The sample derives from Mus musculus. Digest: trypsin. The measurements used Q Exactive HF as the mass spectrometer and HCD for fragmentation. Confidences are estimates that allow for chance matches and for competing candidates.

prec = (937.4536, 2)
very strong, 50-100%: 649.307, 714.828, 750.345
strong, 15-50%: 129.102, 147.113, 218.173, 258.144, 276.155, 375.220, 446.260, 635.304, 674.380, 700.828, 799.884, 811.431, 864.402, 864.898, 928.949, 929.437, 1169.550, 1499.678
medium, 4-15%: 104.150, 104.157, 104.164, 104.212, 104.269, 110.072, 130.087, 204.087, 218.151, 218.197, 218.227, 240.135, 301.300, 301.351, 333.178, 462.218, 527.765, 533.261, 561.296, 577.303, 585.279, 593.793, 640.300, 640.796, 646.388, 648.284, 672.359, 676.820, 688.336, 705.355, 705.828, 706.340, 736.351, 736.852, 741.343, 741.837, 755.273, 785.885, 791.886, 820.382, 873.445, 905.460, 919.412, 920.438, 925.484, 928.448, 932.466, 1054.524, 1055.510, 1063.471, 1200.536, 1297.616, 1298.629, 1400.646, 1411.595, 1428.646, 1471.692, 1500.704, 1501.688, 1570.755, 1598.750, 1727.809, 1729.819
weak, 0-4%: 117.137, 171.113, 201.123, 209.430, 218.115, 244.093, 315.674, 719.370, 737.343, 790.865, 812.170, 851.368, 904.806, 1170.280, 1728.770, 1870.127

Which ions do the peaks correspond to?
y1 147.113
y2 276.155
y4 446.260
y5 577.303
y6 705.355
y7 820.382
y9 1063.471
y10 1200.536
b3 375.220
b4 561.296
b5 674.380
b6 811.431
b7 925.484
b8 1054.524
b8++ 527.765
b9 1169.550
b9++ 585.279
b10 1297.616
b10++ 649.307
b11 1428.646
b11++ 714.828
b12 1499.678
b12++ 750.345
b13 1598.750
b13++ 799.884
b14 1727.809
b14++ 864.402
y1-H2O 129.102
y1-NH3 130.087
y2-H2O 258.144
y6-NH3 688.336
b10-H2O++ 640.300
b10-NH3++ 640.796
b11-H2O++ 705.828
b12-H2O++ 741.343
b12-NH3++ 741.837
b13-H2O++ 790.865
a11 1400.646
a12 1471.692
a13 1570.755
prec-H2O++ 928.448
prec-NH3++ 928.949
int. AV 171.113
int. NE 244.093
immonium H 110.072
b14++ isotope 864.898
b10 isotope 1298.629

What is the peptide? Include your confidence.
1. AFRWLHNEDQMAVEK	99%

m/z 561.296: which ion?
m/z 561.296 is assigned as b4, that is, the first 4 residues (AFRW), charge 1+.

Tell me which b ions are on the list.
b3, b4, b5, b6, b7, b8, b9, b10, b11, b12, b13 and b14.

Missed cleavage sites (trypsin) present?
Cleavage did not occur after R3; the total is 1.